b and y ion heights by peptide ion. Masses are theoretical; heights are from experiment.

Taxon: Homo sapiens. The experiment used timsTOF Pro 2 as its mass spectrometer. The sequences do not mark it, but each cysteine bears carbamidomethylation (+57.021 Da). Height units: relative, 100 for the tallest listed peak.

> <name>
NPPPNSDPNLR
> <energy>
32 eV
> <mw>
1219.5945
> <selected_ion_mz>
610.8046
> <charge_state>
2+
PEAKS
1009.506 | 12 [y9],
912.453 | 67 [y8],
815.401 | 30 [y7],
722.310 | 47 [b7],
701.358 | 31 [y6],
614.326 | 30 [y5],
499.299 | 84 [y4],
309.156 | 94 [b3],
212.103 | 100 [b2]

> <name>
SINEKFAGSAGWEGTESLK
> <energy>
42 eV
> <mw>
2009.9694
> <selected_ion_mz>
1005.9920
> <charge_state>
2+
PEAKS
1062.521 | 32 [b11],
1006.484 | 94 [y9],
1005.500 | 63 [b10],
949.463 | 70 [y8],
934.463 | 14 [b9],
763.383 | 100 [y7],
572.304 | 77 [b5],
347.229 | 76 [y3]

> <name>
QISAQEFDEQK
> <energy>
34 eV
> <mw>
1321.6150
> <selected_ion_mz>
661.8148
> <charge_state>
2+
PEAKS
1081.480 | 24 [y9],
994.448 | 42 [y8],
923.411 | 28 [y7],
919.416 | 22 [b8],
795.352 | 100 [y6],
666.309 | 33 [y5],
657.320 | 39 [b6],
528.278 | 30 [b5],
519.241 | 20 [y4],
404.214 | 67 [y3],
400.219 | 32 [b4],
329.182 | 10 [b3],
242.150 | 37 [b2]

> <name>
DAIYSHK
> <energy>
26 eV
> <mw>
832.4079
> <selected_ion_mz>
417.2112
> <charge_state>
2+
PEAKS
718.388 | 9 [y6],
647.351 | 61 [y5],
550.251 | 12 [b5],
534.267 | 100 [y4],
463.219 | 26 [b4],
371.204 | 27 [y3],
300.155 | 13 [b3],
284.172 | 42 [y2]

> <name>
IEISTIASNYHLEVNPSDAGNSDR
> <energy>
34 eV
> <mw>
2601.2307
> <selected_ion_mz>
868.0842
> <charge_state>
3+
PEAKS
1260.545 | 7 [y12],
1245.081 | 18 [y23++],
1229.616 | 16 [b11],
1180.559 | 49 [y22++],
1131.503 | 30 [y11],
1124.017 | 66 [y21++],
1092.557 | 8 [b10],
1080.501 | 39 [y20++],
1032.434 | 25 [y10],
1029.977 | 34 [y19++],
1028.005 | 22 [b19++],
992.487 | 8 [b18++],
973.435 | 81 [y18++],
937.917 | 53 [y17++],
918.391 | 52 [y9],
894.401 | 19 [y16++],
891.457 | 30 [b16++],
842.931 | 50 [b15++],
837.379 | 52 [y15++],
821.338 | 7 [y8],
815.451 | 33 [b8],
785.909 | 39 [b14++],
755.848 | 22 [y14++],
736.375 | 34 [b13++],
734.306 | 68 [y7],
728.419 | 46 [b7],
687.318 | 34 [y13++],
657.382 | 87 [b6],
619.279 | 44 [y6],
615.312 | 29 [b11++],
566.255 | 38 [y11++],
548.242 | 19 [y5],
544.298 | 87 [b5],
516.721 | 40 [y10++],
459.699 | 100 [y9++],
443.250 | 73 [b4],
356.218 | 55 [b3],
243.134 | 85 [b2]

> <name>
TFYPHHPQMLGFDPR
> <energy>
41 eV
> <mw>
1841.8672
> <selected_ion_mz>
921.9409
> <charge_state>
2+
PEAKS
1139.509 | 20 [b9],
1060.524 | 31 [y9],
963.472 | 9 [y8],
880.410 | 9 [b7],
783.357 | 35 [b6],
646.298 | 37 [b5],
412.187 | 9 [b3],
272.172 | 100 [y2],
249.123 | 28 [b2]

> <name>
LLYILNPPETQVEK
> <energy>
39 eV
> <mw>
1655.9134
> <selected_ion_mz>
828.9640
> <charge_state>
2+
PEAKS
1267.689 | 20 [y11],
1154.605 | 7 [y10],
1041.521 | 18 [y9],
927.478 | 94 [y8],
830.425 | 28 [y7],
733.373 | 21 [y6],
730.450 | 12 [b6],
616.407 | 43 [b5],
604.330 | 25 [y5],
503.323 | 46 [b4],
503.282 | 12 [y4],
390.239 | 100 [b3],
227.175 | 25 [b2]